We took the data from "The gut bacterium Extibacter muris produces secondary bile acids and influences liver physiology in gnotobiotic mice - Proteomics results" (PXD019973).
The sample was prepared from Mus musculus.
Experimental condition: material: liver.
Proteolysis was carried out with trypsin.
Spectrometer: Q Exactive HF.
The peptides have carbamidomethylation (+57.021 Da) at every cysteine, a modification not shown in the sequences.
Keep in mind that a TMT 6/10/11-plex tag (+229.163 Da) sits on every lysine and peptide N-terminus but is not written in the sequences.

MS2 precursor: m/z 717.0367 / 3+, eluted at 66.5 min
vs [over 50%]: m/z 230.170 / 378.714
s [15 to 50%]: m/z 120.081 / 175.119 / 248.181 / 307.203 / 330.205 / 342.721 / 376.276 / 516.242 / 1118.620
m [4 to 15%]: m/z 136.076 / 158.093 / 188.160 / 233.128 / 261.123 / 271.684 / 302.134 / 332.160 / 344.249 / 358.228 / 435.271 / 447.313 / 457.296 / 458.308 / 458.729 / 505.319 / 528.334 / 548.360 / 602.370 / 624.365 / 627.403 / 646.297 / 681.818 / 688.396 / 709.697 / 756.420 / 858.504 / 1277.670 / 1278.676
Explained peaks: y1 175.119, y4 458.308, y6 688.396, y8 858.504, y10 1118.620, b5 756.420, b5²⁺ 378.714, b6²⁺ 458.729, b7²⁺ 516.242, b9²⁺ 646.297, b10²⁺ 681.818, y1-NH3 158.093, b4-NH3 624.365, PY-CO internal 233.128, PY internal 261.123, TEA internal 302.134, PYA internal 332.160, immonium Y 136.076, whole tag 230.170
Peptide call: RPSAN(deam)CDPYAVTEAIVR [95%]
Modified residues: deamidation on N5
Formula: C89[13C]4H150N25[15N]O30S
Calculated mass: 2148.0836 Da
Intensity explained: 60%
Bond coverage: 8 of 16
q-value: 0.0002
Neutral mass: 2148.088 Da
Order not fixed by the main ion series: R1-N5, P8-Y9, T12-E13, A14-V16